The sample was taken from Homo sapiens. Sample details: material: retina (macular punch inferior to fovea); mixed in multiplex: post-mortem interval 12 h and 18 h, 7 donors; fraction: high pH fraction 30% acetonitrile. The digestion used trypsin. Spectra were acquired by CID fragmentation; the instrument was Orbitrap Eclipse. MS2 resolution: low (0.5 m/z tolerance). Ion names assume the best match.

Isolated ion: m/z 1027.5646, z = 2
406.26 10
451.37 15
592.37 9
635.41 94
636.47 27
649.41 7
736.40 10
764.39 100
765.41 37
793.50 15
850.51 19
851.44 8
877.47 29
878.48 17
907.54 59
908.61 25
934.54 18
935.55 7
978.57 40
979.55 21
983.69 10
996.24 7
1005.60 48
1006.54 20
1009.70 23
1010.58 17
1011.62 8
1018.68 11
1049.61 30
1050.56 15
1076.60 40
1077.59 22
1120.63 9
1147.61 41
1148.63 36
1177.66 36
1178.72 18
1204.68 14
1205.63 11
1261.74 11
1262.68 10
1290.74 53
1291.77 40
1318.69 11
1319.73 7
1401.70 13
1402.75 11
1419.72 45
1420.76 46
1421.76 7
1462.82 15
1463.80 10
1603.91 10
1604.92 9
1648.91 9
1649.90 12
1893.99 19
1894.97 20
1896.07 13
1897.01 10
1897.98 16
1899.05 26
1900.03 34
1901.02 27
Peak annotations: b1 406.26 | y1 451.37 | b2 592.37 | y3 635.41 | y3 iso1 636.47 | b3 649.41 | y4 or a4 736.40 | b4 764.39 | b4 iso1 765.41 | y5 793.50 | y6 850.51 | y6 iso1 851.44 | b5 877.47 | b5 iso1 878.48 | y7 907.54 | y7 iso1 908.61 | b6 934.54 | b6 iso1 935.55 | y8 978.57 | y8 iso1 979.55 | b7 1005.60 | b7 iso1 1006.54 | parent-H2O²⁺ 1018.68 | y9 1049.61 | y9 iso1 1050.56 | b8 1076.60 | b8 iso1 1077.59 | y10 1120.63 | b9 1147.61 | b9 iso1 1148.63 | y11 1177.66 | y11 iso1 1178.72 | b10 1204.68 | b10 iso1 1205.63 | b11 1261.74 | b11 iso1 1262.68 | y12 1290.74 | y12 iso1 1291.77 | b12 1318.69 | b12 iso1 1319.73 | b13-H2O 1401.70 | b13-H2O iso1 1402.75 | b13 1419.72 | b13 iso1 1420.76 | y14 1462.82 | y14 iso1 1463.80 | b15 1603.91 | b15 iso1 1604.92 | y15 1648.91
ID: [+304.2071]-TWGDLGAAAGGGTPSK[+304.2071] [99%]
Elemental formula: C78[13C]14H146N20[15N]4O28 | Matched intensity: 83% | Protein's organism: Homo sapiens | Order not shown by the fragments: P14-S15